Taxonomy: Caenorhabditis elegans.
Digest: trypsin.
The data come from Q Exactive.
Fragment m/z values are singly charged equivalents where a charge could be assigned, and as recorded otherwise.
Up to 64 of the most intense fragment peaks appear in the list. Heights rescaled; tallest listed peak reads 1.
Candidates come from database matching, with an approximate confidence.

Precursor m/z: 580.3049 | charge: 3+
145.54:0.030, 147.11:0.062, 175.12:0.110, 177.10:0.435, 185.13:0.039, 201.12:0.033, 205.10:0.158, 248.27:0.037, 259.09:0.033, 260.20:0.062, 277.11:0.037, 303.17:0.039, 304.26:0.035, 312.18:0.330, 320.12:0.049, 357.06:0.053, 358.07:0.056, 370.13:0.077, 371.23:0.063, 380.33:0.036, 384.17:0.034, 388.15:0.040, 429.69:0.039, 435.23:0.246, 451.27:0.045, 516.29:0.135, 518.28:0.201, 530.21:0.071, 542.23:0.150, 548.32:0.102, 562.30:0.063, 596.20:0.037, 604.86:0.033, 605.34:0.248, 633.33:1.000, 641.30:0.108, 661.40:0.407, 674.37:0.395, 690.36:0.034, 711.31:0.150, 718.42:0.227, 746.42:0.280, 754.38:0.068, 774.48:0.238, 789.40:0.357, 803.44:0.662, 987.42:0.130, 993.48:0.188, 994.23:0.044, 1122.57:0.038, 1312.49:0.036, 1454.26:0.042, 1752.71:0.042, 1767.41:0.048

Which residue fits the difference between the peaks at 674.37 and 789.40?
Delta = 115.03; match: aspartate (D) (residue mass 115.03).

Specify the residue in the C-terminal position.
The residue is lysine (K).

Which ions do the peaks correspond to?
633.33: b5
803.44: b7
177.10: int GF-CO
674.37: y6
789.40: y7
746.42: b6
605.34: a5
718.42: a6
518.28: y4
993.48: y9
205.10: int GF
562.30: b4
371.23: y3-H2O
260.20: y2
147.11: y1
320.12: int GFD
185.13: int AI
1122.57: b10

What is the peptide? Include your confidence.
IREYAIGFDGVEELK
Chance of being right: 99%

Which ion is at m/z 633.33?
Assignment for m/z 633.33: b5, i.e. the first 5 residues (IREYA), charge 1+.

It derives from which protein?
J domain-containing protein (dnj-23, Q22751), residues 143 to 157.

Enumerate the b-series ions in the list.
b4, b5, b6, b7 and b10.

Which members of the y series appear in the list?
y1, y2, y4, y6, y7 and y9.